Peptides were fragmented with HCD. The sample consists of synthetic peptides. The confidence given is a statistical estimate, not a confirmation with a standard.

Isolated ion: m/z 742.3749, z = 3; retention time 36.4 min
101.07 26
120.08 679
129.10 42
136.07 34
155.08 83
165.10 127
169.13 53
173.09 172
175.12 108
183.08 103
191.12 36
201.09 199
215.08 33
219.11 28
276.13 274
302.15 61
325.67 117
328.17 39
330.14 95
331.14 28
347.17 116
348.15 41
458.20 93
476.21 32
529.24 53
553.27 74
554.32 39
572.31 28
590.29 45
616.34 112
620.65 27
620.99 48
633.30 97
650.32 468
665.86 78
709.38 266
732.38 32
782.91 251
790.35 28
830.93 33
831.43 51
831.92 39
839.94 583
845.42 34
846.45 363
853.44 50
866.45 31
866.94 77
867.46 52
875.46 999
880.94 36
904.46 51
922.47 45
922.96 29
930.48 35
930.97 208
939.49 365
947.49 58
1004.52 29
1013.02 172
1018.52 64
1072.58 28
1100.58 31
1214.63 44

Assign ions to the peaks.
175.12 [y1 +R], 553.27 [y5], 650.32 [y6 +P], 325.67 [y6 2+], 846.45 [y8 +PV], 947.49 [y9 +T], 1018.52 [y10 +A], 616.34 [y12 2+ +GR], 665.86 [y13 2+ +V], 709.38 [y14 2+ +S], 782.91 [y15 2+ +F], 839.94 [y16 2+ +N], 875.46 [y17 2+ +A], 939.49 [y18 2+ +Q], 1013.02 [y19 2+ +F], 201.09 [b2 +EA], 476.21 [b4 +FQ], 633.30 [y6-NH3], 1214.63 [y12-NH3], 830.93 [y16-H2O 2+], 831.43 [y16-NH3 2+], 866.45 [y17-H2O 2+], 866.94 [y17-NH3 2+], 930.97 [y18-NH3 2+], 183.08 [b2-H2O], 330.14 [b3-H2O], 458.20 [b4-H2O], 529.24 [b5-H2O], 790.35 [b7-H2O], 173.09 [a2], 155.08 [internal-PG], 191.12 [internal-AF-CO], 219.11 [internal-AF], 276.13 [internal-FQ], 347.17 [internal-AFQ], 101.07 [Imm-Q], 120.08 [Imm-F], 136.07 [Imm-Y]

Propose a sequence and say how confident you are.
1. EAFQANFSVGRATPVPGGTYR, very strong

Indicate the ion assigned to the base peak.
The peak at m/z 875.46 is assigned to y17 2+, which represents the last 17 residues (ANFSVGRATPVPGGTYR), charge 2+.